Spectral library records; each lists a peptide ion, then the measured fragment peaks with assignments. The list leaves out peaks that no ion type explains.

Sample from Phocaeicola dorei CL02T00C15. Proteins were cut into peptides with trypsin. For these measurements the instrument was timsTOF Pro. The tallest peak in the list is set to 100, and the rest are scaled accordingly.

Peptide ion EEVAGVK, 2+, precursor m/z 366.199
228.171 7 y2-H2O
303.201 18 y3
340.148 10 b3-H2O
374.240 100 y4
411.188 9 b4-H2O
473.306 85 y5
486.214 7 b5
584.339 23 y6-H2O
602.353 29 y6
Chance of being right: 99%

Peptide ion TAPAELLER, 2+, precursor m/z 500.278
298.140 22 internal-PAE
414.232 100 y7++
417.251 12 y3
530.331 35 y4
659.375 52 y5
713.372 16 y6-NH3
730.407 95 y6
827.463 85 y7
Chance of being right: 99%

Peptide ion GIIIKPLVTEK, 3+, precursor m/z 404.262
343.706 9 y6++
377.205 21 y3
407.760 18 y7++
476.271 19 y4
577.378 6 y10++
589.351 7 y5
668.395 16 y6-H2O
686.407 100 y6
814.497 30 y7
Chance of being right: 99%